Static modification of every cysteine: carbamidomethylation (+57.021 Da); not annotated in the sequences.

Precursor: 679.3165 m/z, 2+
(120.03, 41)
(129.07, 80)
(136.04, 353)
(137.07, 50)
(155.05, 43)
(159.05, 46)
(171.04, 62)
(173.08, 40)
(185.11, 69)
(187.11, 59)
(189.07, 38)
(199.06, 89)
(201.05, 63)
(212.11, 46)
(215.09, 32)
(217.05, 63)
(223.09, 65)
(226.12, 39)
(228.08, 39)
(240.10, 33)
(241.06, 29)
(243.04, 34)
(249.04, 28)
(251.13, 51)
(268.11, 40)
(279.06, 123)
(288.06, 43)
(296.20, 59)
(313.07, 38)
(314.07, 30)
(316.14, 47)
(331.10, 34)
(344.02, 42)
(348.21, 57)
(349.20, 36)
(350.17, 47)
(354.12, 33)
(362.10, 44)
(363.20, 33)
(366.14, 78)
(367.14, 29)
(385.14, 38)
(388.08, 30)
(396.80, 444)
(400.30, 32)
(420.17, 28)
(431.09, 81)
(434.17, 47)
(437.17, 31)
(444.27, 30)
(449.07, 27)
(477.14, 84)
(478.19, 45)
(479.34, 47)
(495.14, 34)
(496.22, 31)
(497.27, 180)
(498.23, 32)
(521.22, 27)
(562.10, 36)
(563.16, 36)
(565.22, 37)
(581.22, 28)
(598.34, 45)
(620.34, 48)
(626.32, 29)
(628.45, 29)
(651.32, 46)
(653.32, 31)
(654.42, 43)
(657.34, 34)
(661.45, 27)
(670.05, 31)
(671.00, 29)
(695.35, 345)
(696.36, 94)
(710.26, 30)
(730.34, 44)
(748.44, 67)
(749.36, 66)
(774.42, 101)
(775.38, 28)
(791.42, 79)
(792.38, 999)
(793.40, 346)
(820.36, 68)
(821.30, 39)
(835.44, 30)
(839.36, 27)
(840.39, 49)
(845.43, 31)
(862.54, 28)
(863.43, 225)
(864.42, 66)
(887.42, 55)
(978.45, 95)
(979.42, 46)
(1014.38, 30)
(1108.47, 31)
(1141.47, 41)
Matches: {"ESYDAPPTPSGAR(+10.01)": "99%"}
Formula: C51[13C]6H86N12[15N]4O22
Intensity explained: 55%
Bonds covered: 10 of 12
From protein: ATPase WRNIP1 (WRNIP1, Q96S55)
Position in protein: 109-121
Marked peaks: 792.38 y8; 396.80 y8++; 136.04 immonium Y; 793.40 y8 isotope; 695.35 y7; 863.43 y9; 497.27 y5; 774.42 y8-H2O; 978.45 y10; 696.36 y7 isotope; 199.06 b2-H2O; 477.14 b4-H2O; 185.11 y1; 864.42 y9 isotope; 217.05 b2; 979.42 y10 isotope; 598.34 y6; 362.10 b3-H2O; 1141.47 y11; 189.07 a2; 313.07 y3; 495.14 b4; 498.23 y5 isotope; 400.30 y4; 845.43 y9-H2O; 581.22 y6-NH3

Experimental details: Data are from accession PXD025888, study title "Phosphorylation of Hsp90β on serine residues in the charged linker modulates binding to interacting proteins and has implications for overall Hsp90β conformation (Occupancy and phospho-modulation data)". Organism: Homo sapiens. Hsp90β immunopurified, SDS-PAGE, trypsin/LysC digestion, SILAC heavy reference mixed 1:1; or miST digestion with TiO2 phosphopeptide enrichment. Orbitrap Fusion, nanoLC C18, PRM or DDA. Analysis was carried out on Orbitrap Fusion. The fragment scans are low resolution (about ±0.5 m/z).